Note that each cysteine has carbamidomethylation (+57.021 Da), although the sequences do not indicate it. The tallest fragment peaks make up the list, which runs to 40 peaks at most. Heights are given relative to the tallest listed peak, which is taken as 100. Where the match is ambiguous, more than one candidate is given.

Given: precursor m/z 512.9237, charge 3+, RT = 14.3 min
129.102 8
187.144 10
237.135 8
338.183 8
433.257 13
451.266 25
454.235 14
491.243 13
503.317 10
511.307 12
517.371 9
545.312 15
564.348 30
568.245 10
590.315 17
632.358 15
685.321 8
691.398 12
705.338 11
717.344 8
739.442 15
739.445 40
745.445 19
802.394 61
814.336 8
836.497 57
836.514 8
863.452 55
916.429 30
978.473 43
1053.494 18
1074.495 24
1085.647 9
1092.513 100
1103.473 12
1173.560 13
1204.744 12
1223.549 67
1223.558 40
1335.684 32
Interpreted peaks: y6 691.40, y8 863.45, y9 978.47, y10 1092.51, y11 1223.56, y1-H2O 129.10, y10-H2O 1074.50
Plausible peptides:
* VTIMNDGDSDKLTK - 90%
Modifications: none | Precursor error: -0.6 ppm | Intensity explained: 31% | Backbone bonds with an ion: 5 of 13 | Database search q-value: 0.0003 | Stretches of unproven order: V1-I3, G7-D8, S9-K14

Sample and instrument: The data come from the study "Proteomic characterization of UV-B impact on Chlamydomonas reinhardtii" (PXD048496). Sample from Chlamydomonas reinhardtii. Conditions of this sample: material: cells, membrane-enriched pellet; treatment: control (UV-B blocked); time: 16 h; medium: High Salt Medium. The protease used was trypsin. Instrument | Q Exactive HF.